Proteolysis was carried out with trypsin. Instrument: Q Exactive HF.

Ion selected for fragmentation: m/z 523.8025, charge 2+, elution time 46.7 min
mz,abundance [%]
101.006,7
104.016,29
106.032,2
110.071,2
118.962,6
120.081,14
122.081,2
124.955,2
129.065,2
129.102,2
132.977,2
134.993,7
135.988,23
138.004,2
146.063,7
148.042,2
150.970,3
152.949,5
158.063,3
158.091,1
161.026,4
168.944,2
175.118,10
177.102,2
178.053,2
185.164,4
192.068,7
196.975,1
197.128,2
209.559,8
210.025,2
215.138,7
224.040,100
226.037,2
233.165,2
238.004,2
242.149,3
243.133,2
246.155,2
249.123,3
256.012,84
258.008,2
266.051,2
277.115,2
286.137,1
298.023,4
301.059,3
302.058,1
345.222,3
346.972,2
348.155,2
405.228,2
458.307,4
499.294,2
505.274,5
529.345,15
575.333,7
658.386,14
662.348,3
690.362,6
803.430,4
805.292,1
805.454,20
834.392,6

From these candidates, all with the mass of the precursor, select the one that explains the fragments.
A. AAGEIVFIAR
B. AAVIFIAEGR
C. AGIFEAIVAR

Final answer: C, AGIFEAIVAR. Matched fragment ions of the b and y series: 2 for A, 3 for B and 9 for C.

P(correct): 0.99
Fragment ions:
120.08,immonium F
129.07,b2
158.09,y1-NH3
175.12,y1
242.15,b3
246.16,y2
345.22,y3
458.31,y4
529.35,y5
658.39,y6
805.45,y7